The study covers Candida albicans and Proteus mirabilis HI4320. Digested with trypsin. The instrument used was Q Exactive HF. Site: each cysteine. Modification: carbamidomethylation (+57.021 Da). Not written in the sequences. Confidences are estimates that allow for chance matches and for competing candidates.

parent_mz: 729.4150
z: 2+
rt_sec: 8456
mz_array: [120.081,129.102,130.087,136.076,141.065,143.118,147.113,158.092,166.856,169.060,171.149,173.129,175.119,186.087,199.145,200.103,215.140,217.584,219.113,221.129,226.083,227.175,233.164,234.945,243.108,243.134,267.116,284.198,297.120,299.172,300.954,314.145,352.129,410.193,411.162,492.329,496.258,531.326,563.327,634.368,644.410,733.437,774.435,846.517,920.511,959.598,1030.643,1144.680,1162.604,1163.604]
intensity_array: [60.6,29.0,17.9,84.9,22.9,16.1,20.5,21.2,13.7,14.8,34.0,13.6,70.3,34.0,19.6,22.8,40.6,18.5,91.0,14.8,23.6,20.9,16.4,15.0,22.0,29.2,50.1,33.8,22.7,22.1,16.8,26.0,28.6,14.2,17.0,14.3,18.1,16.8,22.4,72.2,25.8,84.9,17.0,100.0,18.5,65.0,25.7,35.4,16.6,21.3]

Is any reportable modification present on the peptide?
Negative.

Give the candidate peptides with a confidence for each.
ANQNALLVAQFLR (99%)

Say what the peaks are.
{"y7": 846.517, "y6": 733.437, "y5": 634.368, "y1": 175.119, "y8": 959.598, "imm(F)": 120.081, "y10": 1144.680, "b2": 186.087, "internal LVA": 284.198, "b3": 314.145, "y9": 1030.643, "internal AQ": 200.103, "b3-NH3": 297.120, "y4": 563.327, "internal NAL": 299.172, "internal NQ": 243.108, "a2": 158.092, "internal LL": 227.175, "b4-NH3": 411.162, "b2-NH3": 169.060}

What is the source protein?
Methionine gamma-lyase (PMI1248, B4ETX8, Proteus mirabilis), residues 297 to 309.

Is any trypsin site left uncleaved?
No missed sites.

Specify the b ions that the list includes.
b2 and b3.

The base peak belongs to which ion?
The peak at m/z 846.517 is the ion y7, which here means the last 7 residues (LVAQFLR), charge 1+.